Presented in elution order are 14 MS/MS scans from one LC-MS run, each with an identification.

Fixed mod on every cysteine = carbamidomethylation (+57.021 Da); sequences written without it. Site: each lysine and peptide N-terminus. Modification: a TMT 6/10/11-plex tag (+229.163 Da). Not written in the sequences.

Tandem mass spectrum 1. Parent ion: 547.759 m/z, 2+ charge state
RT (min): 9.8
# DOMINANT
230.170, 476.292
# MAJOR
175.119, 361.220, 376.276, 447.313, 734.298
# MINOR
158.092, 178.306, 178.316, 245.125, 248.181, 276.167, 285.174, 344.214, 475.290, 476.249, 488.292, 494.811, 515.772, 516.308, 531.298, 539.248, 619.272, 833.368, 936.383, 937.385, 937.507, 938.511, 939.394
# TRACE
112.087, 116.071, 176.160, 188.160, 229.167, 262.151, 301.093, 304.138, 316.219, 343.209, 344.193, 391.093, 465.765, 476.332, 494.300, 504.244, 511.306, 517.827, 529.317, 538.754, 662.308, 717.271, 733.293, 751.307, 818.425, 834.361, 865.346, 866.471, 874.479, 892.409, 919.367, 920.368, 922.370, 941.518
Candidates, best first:
1) NCDDVSR | firm
Modified residues: only the fixed ones
Theoretical neutral mass: 1093.5025 Da
Stretches of unproven order: none
Labelled peaks: Imm-R-NH3 = 112.087; y1-NH3 = 158.092; y1 = 175.119; intact tag = 230.170; y2-NH3 = 245.125; y2 = 262.151; a1 = 316.219; y3-H2O = 343.209; y3-NH3 = 344.193; b1 = 344.214; y3 = 361.220; int(CDD) = 391.093; y4 = 476.249; b2 = 504.244; prec-H2O²⁺ = 538.754; prec-NH3²⁺ = 539.248; b3 = 619.272; b4-NH3 = 717.271; y6-H2O = 733.293; b4 = 734.298; y6 = 751.307; b5 = 833.368

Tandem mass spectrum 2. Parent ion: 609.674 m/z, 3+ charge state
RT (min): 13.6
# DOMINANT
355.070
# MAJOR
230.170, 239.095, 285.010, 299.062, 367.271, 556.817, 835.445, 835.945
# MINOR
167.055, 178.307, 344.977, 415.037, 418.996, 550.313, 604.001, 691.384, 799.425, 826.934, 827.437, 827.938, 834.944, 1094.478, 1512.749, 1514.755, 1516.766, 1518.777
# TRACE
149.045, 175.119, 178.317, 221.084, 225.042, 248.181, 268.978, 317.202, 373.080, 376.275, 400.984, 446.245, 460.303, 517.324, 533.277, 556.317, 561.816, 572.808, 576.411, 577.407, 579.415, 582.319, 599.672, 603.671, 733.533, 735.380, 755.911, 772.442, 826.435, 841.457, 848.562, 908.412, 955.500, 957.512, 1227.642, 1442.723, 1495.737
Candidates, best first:
1) SESSSSNADKK | good
Modified residues: only the fixed ones
Theoretical neutral mass: 1825.9990 Da
Stretches of unproven order: none
Labelled peaks: intact tag = 230.170; b1 = 317.202; y2²⁺ = 367.271; y1 = 376.275; b2 = 446.245; y4²⁺ = 460.303; y5²⁺ = 517.324; b3 = 533.277; prec-H2O³⁺ = 603.671; prec-NH3³⁺ = 604.001; y9²⁺ = 691.384; y2 = 733.533; y10²⁺ = 755.911; y3 = 848.562; b7 = 908.412; b9 = 1094.478

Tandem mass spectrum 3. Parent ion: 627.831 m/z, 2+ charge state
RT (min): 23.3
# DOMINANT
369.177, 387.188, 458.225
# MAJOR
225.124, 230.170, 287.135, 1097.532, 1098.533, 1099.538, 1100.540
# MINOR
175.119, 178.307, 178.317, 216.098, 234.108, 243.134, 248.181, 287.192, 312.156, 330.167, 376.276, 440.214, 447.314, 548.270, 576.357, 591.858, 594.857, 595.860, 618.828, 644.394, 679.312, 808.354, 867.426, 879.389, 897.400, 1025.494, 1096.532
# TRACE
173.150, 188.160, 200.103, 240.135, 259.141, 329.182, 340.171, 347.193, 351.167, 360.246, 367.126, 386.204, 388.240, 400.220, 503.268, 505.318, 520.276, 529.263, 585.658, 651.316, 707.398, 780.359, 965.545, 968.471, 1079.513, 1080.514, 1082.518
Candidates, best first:
1) GTCMEAK | good
Modified residues: only the fixed ones
Theoretical neutral mass: 1253.6514 Da
Stretches of unproven order: none
Labelled peaks: intact tag = 230.170; b1 = 287.192; a2 = 360.246; y1 = 376.276; b2 = 388.240; y2 = 447.314; a3 = 520.276; b3 = 548.270; y3 = 576.357; prec-H2O²⁺ = 618.828; a4 = 651.316; b4 = 679.312; y4 = 707.398; a5 = 780.359; b5 = 808.354; y5 = 867.426; b6 = 879.389; y6 = 968.471

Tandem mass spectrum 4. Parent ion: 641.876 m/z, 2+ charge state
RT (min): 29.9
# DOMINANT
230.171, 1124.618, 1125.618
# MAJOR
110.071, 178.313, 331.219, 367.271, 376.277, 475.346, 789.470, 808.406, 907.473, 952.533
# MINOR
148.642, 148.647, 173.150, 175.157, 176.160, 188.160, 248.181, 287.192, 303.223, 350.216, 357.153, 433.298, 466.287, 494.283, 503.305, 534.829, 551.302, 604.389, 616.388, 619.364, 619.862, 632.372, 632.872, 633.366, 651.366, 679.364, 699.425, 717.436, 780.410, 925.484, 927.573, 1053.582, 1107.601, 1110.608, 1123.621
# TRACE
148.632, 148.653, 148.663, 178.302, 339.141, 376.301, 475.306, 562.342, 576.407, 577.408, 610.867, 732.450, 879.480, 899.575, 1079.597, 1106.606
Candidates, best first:
1) TYGQEVK | firm
Modified residues: only the fixed ones
Theoretical neutral mass: 1281.7334 Da
Stretches of unproven order: none
Labelled peaks: intact tag = 230.171; a1 = 303.223; b1 = 331.219; y1 = 376.277; a2 = 466.287; y2 = 475.346; b2 = 494.283; b3 = 551.302; y3 = 604.389; prec-H2O²⁺ = 632.872; prec-NH3²⁺ = 633.366; a4 = 651.366; b4 = 679.364; y4 = 732.450; a5 = 780.410; y5 = 789.470; b5 = 808.406; a6 = 879.480; b6 = 907.473; y6 = 952.533

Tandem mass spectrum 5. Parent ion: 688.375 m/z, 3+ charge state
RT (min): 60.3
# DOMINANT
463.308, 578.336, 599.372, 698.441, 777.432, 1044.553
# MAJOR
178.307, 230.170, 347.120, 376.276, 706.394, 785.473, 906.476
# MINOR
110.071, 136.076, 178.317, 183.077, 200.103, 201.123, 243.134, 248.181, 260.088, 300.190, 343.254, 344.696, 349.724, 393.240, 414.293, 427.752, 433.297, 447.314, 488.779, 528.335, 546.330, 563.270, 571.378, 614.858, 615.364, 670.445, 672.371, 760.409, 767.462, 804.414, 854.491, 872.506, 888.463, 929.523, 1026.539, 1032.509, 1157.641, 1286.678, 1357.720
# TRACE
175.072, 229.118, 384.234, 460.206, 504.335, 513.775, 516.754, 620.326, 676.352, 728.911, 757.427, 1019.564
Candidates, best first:
1) LANAVSSGDLEAQDSK | firm
Modified residues: only the fixed ones
Theoretical neutral mass: 2062.0948 Da
Stretches of unproven order: none
Labelled peaks: int(SS) = 175.072; int(AQ) = 200.103; int(DL-CO) = 201.123; int(DL) = 229.118; intact tag = 230.170; int(LE) = 243.134; int(SGD) = 260.088; b1 = 343.254; y4-H2O²⁺ = 344.696; int(SSGD) = 347.120; y1 = 376.276; b2 = 414.293; y2 = 463.308; b3 = 528.335; a4 = 571.378; y3 = 578.336; b4 = 599.372; a5 = 670.445; b5 = 698.441; y4 = 706.394; y5-NH3 = 760.409; b6-H2O = 767.462; y5 = 777.432; b6 = 785.473; b7-H2O = 854.491; b7 = 872.506; y6-H2O = 888.463; y6 = 906.476; b8 = 929.523; y7 = 1019.564; b9-H2O = 1026.539; b9 = 1044.553; b10 = 1157.641; b11 = 1286.678; b12 = 1357.720

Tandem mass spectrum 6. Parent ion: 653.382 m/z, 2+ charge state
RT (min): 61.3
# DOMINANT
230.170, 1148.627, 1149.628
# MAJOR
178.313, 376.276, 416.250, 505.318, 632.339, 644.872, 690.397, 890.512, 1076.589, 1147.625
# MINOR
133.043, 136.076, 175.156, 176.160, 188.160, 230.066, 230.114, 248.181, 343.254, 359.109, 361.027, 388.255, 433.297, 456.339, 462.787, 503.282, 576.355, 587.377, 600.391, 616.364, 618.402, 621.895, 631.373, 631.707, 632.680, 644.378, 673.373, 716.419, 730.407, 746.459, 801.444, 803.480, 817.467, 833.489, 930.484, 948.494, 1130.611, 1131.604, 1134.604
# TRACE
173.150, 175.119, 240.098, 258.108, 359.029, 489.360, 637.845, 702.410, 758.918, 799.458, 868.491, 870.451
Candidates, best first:
1) WSLNAEK | firm
Modified residues: only the fixed ones
Theoretical neutral mass: 1304.7494 Da
Stretches of unproven order: none
Labelled peaks: intact tag = 230.170; y1 = 376.276; a1 = 388.255; b1 = 416.250; b2 = 503.282; y2 = 505.318; y3 = 576.355; b3 = 616.364; prec-H2O²⁺ = 644.378; prec-NH3²⁺ = 644.872; y4-NH3 = 673.373; y4 = 690.397; a4 = 702.410; b4 = 730.407; b5 = 801.444; y5 = 803.480; y6 = 890.512; b6 = 930.484

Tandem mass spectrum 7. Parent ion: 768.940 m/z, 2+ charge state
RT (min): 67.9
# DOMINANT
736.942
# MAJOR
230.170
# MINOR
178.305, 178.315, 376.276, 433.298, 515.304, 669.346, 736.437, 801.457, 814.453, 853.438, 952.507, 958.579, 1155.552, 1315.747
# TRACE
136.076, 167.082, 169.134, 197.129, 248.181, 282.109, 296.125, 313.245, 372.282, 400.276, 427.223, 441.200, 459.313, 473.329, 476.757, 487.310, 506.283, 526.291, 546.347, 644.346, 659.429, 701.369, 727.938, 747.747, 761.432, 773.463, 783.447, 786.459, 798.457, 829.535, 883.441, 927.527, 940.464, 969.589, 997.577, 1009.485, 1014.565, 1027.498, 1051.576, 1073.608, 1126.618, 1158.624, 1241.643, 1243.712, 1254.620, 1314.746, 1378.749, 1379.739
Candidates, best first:
1) GLDEGILSM(+15.99)K | good
Modified residues: oxidation on M9
Theoretical neutral mass: 1535.8635 Da
Stretches of unproven order: G1-L2, L7-S8
Labelled peaks: intact tag = 230.170; a2 = 372.282; y1 = 376.276; b2 = 400.276; y2-CH4SO = 459.313; a3 = 487.310; y2-NH3 = 506.283; b3 = 515.304; y3-CH4SO = 546.347; b4 = 644.346; y4-CH4SO = 659.429; b5 = 701.369; prec-CH4SO²⁺ = 736.942; a6 = 786.459; b6 = 814.453; y6-CH4SO = 829.535; y7-CH4SO = 958.579; b8 = 1014.565; y8-CH4SO = 1073.608

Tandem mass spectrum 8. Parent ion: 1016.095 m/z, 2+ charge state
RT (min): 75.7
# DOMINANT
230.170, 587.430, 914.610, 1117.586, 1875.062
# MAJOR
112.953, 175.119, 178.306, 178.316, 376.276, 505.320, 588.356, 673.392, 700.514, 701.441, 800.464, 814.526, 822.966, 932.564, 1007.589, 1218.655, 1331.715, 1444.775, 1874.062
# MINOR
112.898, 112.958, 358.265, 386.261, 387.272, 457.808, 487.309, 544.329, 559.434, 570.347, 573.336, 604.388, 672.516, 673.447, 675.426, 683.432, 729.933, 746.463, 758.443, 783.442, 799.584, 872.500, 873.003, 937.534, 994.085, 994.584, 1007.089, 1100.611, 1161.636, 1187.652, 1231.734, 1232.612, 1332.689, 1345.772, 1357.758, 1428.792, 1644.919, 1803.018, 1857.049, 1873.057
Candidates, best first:
1) KIVDSTENLGEVLR | firm
Modified residues: only the fixed ones
Theoretical neutral mass: 2030.1777 Da
Stretches of unproven order: S5-E7
Labelled peaks: y1 = 175.119; intact tag = 230.170; y3 = 387.272; a1 = 559.434; y5 = 573.336; b1 = 587.430; a2 = 672.516; b8²⁺ = 673.392; b2 = 700.514; b9²⁺ = 729.933; b10²⁺ = 758.443; y7-NH3 = 783.442; b3 = 799.584; y7 = 800.464; b11²⁺ = 822.966; b12²⁺ = 872.500; b12²⁺ M+1 = 873.003; b4 = 914.610; prec-H2O²⁺ = 1007.089; prec-NH3²⁺ = 1007.589; y10 = 1117.586; b7 = 1231.734; y11 = 1232.612; b8 = 1345.772; y13 = 1444.775; b11 = 1644.919

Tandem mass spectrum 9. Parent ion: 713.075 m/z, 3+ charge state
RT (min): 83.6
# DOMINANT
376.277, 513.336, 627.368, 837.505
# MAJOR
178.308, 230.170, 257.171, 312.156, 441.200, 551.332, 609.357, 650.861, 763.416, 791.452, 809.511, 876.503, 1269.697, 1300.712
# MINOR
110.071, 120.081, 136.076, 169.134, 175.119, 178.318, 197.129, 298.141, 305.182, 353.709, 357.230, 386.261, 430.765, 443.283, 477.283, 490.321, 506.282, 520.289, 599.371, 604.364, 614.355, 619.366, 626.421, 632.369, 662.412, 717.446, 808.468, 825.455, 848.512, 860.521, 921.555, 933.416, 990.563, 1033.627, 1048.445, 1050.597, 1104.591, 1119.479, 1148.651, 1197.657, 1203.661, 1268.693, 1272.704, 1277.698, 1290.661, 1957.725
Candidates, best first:
1) GVGPSPIPVDEFSLHK | firm
Modified residues: only the fixed ones
Theoretical neutral mass: 2136.1985 Da
Stretches of unproven order: G1-V2, P4-S5, P6-I7
Labelled peaks: Imm-H = 110.071; Imm-F = 120.081; int(PV-CO) = 169.134; int(PV) = 197.129; intact tag = 230.170; y2²⁺ = 257.171; int(PVD) = 312.156; y4²⁺ = 357.230; y1 = 376.277; b2 = 386.261; y5²⁺ = 430.765; int(PVDE) = 441.200; b3 = 443.283; y2 = 513.336; a5 = 599.371; b5-H2O = 609.357; y3 = 626.421; b5 = 627.368; y9²⁺ = 650.861; a7 = 809.511; b7 = 837.505; y5 = 860.521; b9 = 1033.627; y7 = 1104.591; b10 = 1148.651; y8 = 1203.661; b11 = 1277.698; y9 = 1300.712

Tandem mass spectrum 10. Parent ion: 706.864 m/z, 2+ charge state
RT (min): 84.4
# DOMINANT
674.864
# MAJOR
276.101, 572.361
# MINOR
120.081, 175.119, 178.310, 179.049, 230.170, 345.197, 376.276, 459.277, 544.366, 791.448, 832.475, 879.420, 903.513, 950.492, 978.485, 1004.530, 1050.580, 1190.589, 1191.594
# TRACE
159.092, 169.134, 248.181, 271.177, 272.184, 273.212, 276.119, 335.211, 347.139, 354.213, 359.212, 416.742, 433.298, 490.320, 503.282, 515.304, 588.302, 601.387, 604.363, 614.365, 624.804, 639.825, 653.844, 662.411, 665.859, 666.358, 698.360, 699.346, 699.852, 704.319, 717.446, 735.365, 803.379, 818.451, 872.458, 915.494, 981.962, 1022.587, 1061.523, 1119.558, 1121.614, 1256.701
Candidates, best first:
1) DWGFSGVM(+15.99)LR | good
Modified residues: oxidation on M8
Theoretical neutral mass: 1411.7121 Da
Stretches of unproven order: W2-G3, S5-G6, M8-L9
Labelled peaks: Imm-F = 120.081; Imm-W = 159.092; y1 = 175.119; intact tag = 230.170; y2-NH3 = 271.177; b1 = 345.197; a2 = 503.282; b3 = 588.302; y6-CH4SO = 614.365; prec-CH4SO²⁺ = 674.864; b4 = 735.365; y8-CH4SO = 818.451; b6 = 879.420; a7 = 950.492; b7 = 978.485; y9-CH4SO = 1004.530; b8-CH4SO = 1061.523

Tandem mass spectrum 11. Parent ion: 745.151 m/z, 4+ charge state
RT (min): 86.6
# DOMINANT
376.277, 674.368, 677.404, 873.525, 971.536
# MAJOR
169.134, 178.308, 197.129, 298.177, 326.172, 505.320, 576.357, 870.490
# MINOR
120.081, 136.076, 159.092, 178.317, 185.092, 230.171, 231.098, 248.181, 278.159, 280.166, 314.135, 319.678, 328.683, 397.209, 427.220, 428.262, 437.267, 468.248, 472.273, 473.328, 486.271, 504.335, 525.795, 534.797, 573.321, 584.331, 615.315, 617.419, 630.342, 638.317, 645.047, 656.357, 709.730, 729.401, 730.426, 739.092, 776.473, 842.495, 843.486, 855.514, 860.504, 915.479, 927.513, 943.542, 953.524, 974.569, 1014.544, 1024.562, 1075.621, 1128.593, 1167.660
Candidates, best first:
1) NQTTPVTPVEAAFSTETTPVTAEK | firm
Modified residues: only the fixed ones
Theoretical neutral mass: 2976.5697 Da
Stretches of unproven order: N1-Q2, P5-V6, P8-V9, E10-E16
Labelled peaks: Imm-F = 120.081; int(PV-CO) = 169.134; int(PV) = 197.129; intact tag = 230.171; int(TE) = 231.098; y3-NH3²⁺ = 280.166; int(TPV) = 298.177; int(PVE) = 326.172; y1 = 376.277; int(PVEA) = 397.209; int(TPVE) = 427.220; y6-H2O²⁺ = 428.262; y6²⁺ = 437.267; int(PVEAA) = 468.248; b2 = 472.273; y2 = 505.320; b3 = 573.321; y3 = 576.357; int(PVEAAF) = 615.315; b4-H2O = 656.357; b4 = 674.368; y4 = 677.404; y5 = 776.473; a6 = 842.495; y6-H2O = 855.514; b6 = 870.490; y6 = 873.525; a7 = 943.542; b7-H2O = 953.524; b7 = 971.536; y7 = 974.569; y8 = 1075.621; b9 = 1167.660

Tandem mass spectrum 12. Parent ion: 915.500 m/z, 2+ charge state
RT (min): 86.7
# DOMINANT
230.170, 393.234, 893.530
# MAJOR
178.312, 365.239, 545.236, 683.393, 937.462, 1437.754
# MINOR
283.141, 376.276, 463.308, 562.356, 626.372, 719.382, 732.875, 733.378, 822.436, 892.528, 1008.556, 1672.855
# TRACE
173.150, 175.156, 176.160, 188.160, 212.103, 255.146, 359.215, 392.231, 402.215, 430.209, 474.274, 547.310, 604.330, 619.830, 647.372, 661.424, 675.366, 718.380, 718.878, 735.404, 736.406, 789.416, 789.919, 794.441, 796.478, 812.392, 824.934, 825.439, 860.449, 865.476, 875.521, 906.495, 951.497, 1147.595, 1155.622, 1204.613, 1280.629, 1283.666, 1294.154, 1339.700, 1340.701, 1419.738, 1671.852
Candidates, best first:
1) YPGGAFDPLGYSK | firm
Modified residues: only the fixed ones
Theoretical neutral mass: 1828.9765 Da
Stretches of unproven order: none
Labelled peaks: int(PGG) = 212.103; intact tag = 230.170; int(PGGA) = 283.141; a1 = 365.239; y1 = 376.276; b1 = 393.234; int(PGGAF) = 430.209; y2 = 463.308; int(PGGAFD) = 545.236; b3 = 547.310; b4 = 604.330; y3 = 626.372; a5 = 647.372; b5 = 675.366; y4 = 683.393; y12²⁺ = 719.382; a6 = 794.441; y5 = 796.478; b6 = 822.436; y6-H2O = 875.521; y6 = 893.530; prec-H2O²⁺ = 906.495; b7 = 937.462; y7 = 1008.556; b9 = 1147.595; y8 = 1155.622; b10 = 1204.613; y11 = 1340.701; y12-H2O = 1419.738; y12 = 1437.754

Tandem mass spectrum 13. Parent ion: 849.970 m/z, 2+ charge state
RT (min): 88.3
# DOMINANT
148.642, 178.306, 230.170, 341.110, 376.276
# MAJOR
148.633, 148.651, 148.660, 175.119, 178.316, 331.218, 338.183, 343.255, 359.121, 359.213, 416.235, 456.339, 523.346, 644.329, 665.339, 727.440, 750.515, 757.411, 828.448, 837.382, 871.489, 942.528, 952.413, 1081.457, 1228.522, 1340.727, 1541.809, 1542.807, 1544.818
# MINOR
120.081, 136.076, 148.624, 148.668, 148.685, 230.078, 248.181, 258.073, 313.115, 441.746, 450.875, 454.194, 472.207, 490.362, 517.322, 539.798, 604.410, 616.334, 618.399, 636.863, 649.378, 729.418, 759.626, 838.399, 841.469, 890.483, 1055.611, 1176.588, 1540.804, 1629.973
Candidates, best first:
1) EGPMLAGSGFFK | firm
Modified residues: only the fixed ones
Theoretical neutral mass: 1697.9217 Da
Stretches of unproven order: P3-M4, G7-S8, G9-F10
Labelled peaks: Imm-F = 120.081; intact tag = 230.170; a1 = 331.218; b1 = 359.213; y1 = 376.276; b2 = 416.235; y2 = 523.346; a4 = 616.334; b4 = 644.329; y4 = 727.440; a5 = 729.418; b5 = 757.411; b6 = 828.448; y6 = 871.489; y7 = 942.528; y8 = 1055.611; b10 = 1176.588; y11 = 1340.727

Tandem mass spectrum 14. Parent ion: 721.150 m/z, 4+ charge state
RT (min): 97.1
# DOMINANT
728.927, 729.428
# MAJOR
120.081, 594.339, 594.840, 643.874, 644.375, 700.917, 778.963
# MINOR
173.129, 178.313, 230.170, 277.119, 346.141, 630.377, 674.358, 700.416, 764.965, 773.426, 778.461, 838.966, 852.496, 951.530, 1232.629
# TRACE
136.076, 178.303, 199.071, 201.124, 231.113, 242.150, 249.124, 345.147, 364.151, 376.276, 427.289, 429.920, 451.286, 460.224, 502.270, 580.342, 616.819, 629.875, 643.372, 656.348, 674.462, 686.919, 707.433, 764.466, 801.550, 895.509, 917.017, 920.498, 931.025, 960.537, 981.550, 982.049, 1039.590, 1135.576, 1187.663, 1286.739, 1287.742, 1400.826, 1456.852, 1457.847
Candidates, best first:
1) DDITVFTALSKPPTSEFVNVSR | good
Modified residues: only the fixed ones
Theoretical neutral mass: 2880.5639 Da
Stretches of unproven order: D1-D2, I3-T4, S10-K11, P13-R22
Labelled peaks: Imm-F = 120.081; intact tag = 230.170; b2 = 460.224; y11²⁺ = 616.819; b4-H2O = 656.348; b4 = 674.358; b5 = 773.426; y13²⁺ = 838.966; y14²⁺ = 895.509; b6 = 920.498; y15²⁺ = 931.025; y16²⁺ = 981.550; y16²⁺ M+1 = 982.049; y10 = 1135.576; b9-H2O = 1187.663; y11 = 1232.629

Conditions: Material from Arabidopsis thaliana was analysed. Seedlings lysed in urea/SDS buffer, FASP digestion, TMT6 labelling, offline pre-fractionation on Ultimate 3000, nano-LC-MS/MS on Orbitrap Fusion Lumos with EASY-nLC; Proteome Discoverer 2.1 and Scaffold Q+. Experimental condition: strain: Col-4; material: seedlings; genotype: wild type; medium: half-strength Murashige and Skoog, 1% sucrose, agar; fraction: 5. enzyme=trypsin. Setup: Orbitrap Fusion Lumos, HCD.